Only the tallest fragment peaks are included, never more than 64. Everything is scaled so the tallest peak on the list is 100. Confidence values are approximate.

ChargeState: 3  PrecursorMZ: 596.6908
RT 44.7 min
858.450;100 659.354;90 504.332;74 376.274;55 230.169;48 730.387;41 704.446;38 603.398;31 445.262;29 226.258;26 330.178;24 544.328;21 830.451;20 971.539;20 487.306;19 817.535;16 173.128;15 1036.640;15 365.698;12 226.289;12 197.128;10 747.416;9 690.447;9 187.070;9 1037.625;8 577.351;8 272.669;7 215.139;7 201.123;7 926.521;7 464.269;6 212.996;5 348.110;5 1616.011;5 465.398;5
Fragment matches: 376.274 y1; 504.332 y2; 603.398 y3; 704.446 y4; 817.535 y5; 445.262 b2; 544.328 b3; 659.354 b4; 730.387 b5; 858.450 b6; 971.539 b7; 487.306 y2-NH3; 830.451 a6; 173.128 internal TV-CO; 187.070 internal DA; 197.128 internal LT-H2O; 201.123 internal TV; 215.139 internal LT; 230.169 whole tag
Ranking:
1) (tmt)-SQVDAQLLTVQK(tmt) - 99%
Monoisotopic mass: 1787.0558 Da | Cleavages seen: 10 of 11 | Species: Homo sapiens | Measured neutral mass: 1787.051 Da

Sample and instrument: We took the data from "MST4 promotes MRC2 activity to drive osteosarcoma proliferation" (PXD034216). The sample material stems from Homo sapiens. Enzymatic digestion was performed using trypsin. Mass spectrometer: Orbitrap Fusion. Fragmentation method: HCD.